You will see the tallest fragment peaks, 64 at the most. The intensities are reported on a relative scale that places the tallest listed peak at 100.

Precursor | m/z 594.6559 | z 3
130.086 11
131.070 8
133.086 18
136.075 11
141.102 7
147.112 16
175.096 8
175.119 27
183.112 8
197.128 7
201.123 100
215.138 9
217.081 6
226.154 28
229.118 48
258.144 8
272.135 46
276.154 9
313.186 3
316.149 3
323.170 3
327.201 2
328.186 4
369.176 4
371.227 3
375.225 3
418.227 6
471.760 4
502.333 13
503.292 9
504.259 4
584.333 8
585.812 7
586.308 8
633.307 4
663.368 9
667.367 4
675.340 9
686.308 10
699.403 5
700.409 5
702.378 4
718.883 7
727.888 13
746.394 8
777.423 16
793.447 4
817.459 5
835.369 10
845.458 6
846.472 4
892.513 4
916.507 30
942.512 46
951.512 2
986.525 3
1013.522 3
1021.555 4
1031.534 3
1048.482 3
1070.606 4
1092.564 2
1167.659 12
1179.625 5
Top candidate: DLVESAPKPVLEQ(deam)VEK, high, 98%
Mods: deamidation on Q13
Formula: C79H132N18O28
Explained intensity: 54%
Backbone bonds with an ion: 12 of 15
Stretches of unproven order: D1-L2, S5-A6, E12-Q13
Fragment annotation: [(130.086, "y1-NH3"), (147.112, "y1"), (197.128, "int. PV"), (201.123, "a2"), (217.081, "int. ES"), (226.154, "int. PK"), (229.118, "b2"), (258.144, "y2-H2O"), (276.154, "y2"), (316.149, "int. VES"), (328.186, "b3"), (375.225, "y3"), (471.760, "y8(2+)"), (584.333, "y10(2+)"), (633.307, "y5"), (663.368, "y12(2+)"), (667.367, "int. PVLEQ(deam)V"), (718.883, "y13-H2O(2+)"), (727.888, "y13(2+)"), (746.394, "y6"), (777.423, "y14(2+)"), (845.458, "y7"), (942.512, "y8"), (1070.606, "y9"), (1167.659, "y10")]

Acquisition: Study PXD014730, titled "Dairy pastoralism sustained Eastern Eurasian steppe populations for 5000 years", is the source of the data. Sample details: organism: Homo sapiens (ancient); material: dental calculus; extract: demineralized, SP3 protein extraction. Peptides were generated by digestion with trypsin. The mass spectrometer used for acquisition was Q Exactive.